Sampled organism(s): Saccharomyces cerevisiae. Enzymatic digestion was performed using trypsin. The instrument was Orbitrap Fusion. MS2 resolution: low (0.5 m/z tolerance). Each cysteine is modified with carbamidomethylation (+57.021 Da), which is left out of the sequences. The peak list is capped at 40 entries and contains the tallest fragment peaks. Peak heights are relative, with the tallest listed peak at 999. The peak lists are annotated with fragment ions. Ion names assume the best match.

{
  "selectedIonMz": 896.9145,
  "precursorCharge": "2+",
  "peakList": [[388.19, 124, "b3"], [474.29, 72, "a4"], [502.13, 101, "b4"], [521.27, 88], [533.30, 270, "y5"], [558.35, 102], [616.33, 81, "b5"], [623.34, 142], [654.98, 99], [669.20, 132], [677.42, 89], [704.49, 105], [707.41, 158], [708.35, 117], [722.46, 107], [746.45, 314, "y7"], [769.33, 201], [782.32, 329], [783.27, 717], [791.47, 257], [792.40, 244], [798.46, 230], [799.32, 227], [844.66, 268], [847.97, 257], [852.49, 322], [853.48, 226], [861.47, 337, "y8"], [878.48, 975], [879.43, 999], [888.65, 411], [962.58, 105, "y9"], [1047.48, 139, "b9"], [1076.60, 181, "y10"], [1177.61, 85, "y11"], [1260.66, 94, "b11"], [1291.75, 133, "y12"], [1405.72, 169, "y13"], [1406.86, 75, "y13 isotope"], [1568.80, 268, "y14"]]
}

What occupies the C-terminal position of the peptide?
R, arginine.

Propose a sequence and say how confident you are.
1. SHYNNTNTDNVSGLTR, probability 99%